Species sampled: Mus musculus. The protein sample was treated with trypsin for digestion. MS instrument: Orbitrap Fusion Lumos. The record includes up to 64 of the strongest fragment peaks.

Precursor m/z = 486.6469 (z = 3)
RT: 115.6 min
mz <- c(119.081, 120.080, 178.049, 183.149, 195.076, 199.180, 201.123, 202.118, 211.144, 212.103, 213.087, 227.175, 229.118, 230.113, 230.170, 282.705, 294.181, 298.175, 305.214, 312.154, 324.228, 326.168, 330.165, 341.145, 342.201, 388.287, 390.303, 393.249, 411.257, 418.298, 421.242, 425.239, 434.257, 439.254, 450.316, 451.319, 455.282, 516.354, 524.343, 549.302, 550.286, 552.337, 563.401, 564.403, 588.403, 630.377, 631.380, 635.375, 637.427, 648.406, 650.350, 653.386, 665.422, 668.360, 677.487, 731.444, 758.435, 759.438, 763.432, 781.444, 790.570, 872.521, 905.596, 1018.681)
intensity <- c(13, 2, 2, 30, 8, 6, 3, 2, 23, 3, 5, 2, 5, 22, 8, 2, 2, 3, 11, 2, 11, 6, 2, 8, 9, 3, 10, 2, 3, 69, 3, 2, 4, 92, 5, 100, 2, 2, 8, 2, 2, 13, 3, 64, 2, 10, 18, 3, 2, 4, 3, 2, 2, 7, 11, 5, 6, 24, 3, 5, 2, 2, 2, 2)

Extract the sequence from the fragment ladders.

Precursor m/z = 486.6469, charge = 3+, neutral mass = 1456.919 Da.

In the y series, reading runs from the C-terminus and begins at water plus a proton (19.018):
y1 451.319: +432.301 = K(+304.21)
y2 564.403: +113.084 = L/I
y3 677.487: +113.084 = L/I
y4 790.570: +113.083 = L/I
y5 905.596: +115.026 = D
y6 1018.681: +113.085 = L/I
Beyond the last y ion, up to the whole peptide (MH+): 439.25 = a gap, not read here

b ladder from the N-terminus, baseline proton = 1.007:
b2 230.113: +229.106 = tentatively Q + T, order unknown
b? 668.360: +438.247 = a gap, not read here
b? 781.444: +113.084 = L/I
From the end of the b ladder to the whole peptide (MH+, less water): 658.47 = a gap, not read here

From b 230.113, y 1018.681 and the neutral mass: 210.14 = tentatively L/I + P, order unknown

Result: <229.106><210.14>LDLLLK[+304.2071], incomplete where a mass is shown. Each L may be isoleucine.

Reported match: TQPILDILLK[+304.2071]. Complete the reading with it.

229.106 = TQ (calculated 229.106)
210.14 = PI (calculated 210.137)
Whole peptide: calculated 1456.919 Da, measured 1456.919.

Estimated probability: 99%
Explained peaks: 202.118 is a2, 212.103 is b2-H2O, 213.087 is b2-NH3, 230.113 is b2, 282.705 is y2²⁺, 305.214 is tag ion, 324.228 is PIL internal, 342.201 is ILD internal, 439.254 is PILD internal, 451.319 is y1, 455.282 is ILDI internal, 552.337 is PILDI internal, 564.403 is y2, 650.350 is b6-H2O, 665.422 is PILDIL internal, 668.360 is b6, 677.487 is y3, 763.432 is b7-H2O, 781.444 is b7, 790.570 is y4, 905.596 is y5, 1018.681 is y6